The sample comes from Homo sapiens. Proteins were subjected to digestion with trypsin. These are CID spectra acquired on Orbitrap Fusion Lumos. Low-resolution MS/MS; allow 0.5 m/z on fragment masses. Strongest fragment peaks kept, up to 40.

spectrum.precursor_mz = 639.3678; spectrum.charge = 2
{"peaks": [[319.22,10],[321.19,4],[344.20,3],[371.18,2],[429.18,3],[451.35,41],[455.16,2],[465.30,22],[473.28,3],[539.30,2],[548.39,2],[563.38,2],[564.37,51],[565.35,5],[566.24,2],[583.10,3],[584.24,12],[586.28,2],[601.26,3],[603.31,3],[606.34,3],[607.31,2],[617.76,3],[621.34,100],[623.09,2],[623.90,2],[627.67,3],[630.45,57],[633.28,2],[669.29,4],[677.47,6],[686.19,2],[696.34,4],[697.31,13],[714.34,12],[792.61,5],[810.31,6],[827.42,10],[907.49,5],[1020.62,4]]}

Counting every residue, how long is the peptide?
Length: 8 residues.

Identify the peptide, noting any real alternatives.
{"QELDDILK[TMTpro]": "99%"}

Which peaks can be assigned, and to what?
371.18 b3, 451.35 y1, 564.37 y2, 565.35 y2 M+1, 584.24 b5-NH3, 601.26 b5, 630.45 precursor-H2O²⁺, 677.47 y3, 696.34 b6-H2O, 697.31 b6-NH3, 714.34 b6, 792.61 y4, 810.31 b7-NH3, 827.42 b7, 907.49 y5, 1020.62 y6

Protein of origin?
Chromodomain-helicase-DNA-binding protein 5 (CHD5, Q8TDI0), residues 1187 to 1194 (not unique: other genes encoding it, 2).

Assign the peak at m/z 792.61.
m/z 792.61, ion y4, the last 4 residues (DILK), charge 1+.